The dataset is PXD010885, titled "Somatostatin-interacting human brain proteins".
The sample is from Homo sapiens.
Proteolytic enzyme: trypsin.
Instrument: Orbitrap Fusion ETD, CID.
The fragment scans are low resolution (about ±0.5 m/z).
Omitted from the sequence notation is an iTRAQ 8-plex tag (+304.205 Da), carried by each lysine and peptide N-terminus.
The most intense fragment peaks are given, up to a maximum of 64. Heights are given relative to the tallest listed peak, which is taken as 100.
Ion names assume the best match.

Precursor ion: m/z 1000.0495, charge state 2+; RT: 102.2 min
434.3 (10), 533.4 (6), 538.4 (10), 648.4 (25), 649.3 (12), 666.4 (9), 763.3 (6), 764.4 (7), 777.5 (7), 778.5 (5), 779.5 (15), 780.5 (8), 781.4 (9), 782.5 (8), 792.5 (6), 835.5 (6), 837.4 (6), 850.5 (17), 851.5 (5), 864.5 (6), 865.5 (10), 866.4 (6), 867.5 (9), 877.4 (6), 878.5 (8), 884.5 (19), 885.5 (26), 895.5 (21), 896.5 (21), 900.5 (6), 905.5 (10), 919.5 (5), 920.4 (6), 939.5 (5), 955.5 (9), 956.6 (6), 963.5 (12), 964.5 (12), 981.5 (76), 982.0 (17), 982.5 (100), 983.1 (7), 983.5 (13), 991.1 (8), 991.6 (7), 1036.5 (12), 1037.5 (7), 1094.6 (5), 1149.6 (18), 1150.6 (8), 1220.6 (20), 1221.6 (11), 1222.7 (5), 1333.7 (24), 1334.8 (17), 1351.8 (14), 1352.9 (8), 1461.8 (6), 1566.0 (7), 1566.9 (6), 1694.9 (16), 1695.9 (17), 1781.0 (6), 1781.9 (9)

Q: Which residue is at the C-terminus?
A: Residue: lysine (K).

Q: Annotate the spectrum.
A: 538.4 y2, 666.4 y3, 779.5 y4, 850.5 y5, 963.5 y6, 1094.6 y7, 1351.8 y9, 434.3 b1, 533.4 b2, 777.5 b4, 905.5 b5, 1036.5 b6, 1149.6 b7, 1220.6 b8, 1333.7 b9, 1461.8 b10, 877.4 a5, 648.4 b3 or y3-18, 991.1 precursor-18^2, 780.5 y4 13C, 851.5 y5 13C, 1037.5 b6 13C, 1150.6 b7 13C, 1221.6 b8 13C, 1352.9 y9 13C

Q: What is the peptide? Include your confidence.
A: {"EVDEQMLAIQSK": 0.99}

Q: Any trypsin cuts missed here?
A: There are none.

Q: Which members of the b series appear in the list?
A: b1, b2, b4, b5, b6, b7, b8, b9 and b10.